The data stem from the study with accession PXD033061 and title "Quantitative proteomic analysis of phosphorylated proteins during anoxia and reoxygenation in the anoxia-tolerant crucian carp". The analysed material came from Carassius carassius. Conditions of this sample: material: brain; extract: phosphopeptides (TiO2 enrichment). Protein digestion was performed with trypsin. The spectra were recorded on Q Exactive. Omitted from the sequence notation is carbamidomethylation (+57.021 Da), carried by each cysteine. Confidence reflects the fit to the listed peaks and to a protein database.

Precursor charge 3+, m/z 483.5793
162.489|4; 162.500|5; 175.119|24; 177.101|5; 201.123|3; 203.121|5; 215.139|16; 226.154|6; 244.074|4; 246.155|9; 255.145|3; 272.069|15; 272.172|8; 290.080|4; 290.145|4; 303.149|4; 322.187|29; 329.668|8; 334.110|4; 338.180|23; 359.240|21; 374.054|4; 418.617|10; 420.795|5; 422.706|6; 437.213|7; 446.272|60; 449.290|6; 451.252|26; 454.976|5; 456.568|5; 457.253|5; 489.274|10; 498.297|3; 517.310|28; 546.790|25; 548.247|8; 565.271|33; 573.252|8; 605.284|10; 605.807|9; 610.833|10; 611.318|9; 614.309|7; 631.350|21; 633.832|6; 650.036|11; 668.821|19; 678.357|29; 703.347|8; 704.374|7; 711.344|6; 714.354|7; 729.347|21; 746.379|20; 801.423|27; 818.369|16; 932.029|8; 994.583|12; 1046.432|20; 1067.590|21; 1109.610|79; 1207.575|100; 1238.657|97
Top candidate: GFRQDVDNASLAR
Conf.: 0.99
Elemental formula: C60H97N21O21
Monoisotopic mass: 1447.7168 Da
Backbone bonds with an ion: 7 of 12
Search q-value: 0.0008
Measured neutral mass: 1447.716 Da
Residues whose order the peaks leave open: G1-V6
Annotation: 175.12 y1 | 177.10 a2 | 246.16 y2 | 359.24 y3 | 446.27 y4 | 517.31 y5 | 614.31 y11-17^2 | 631.35 y6 | 703.35 b6 | 729.35 y7-17 | 746.38 y7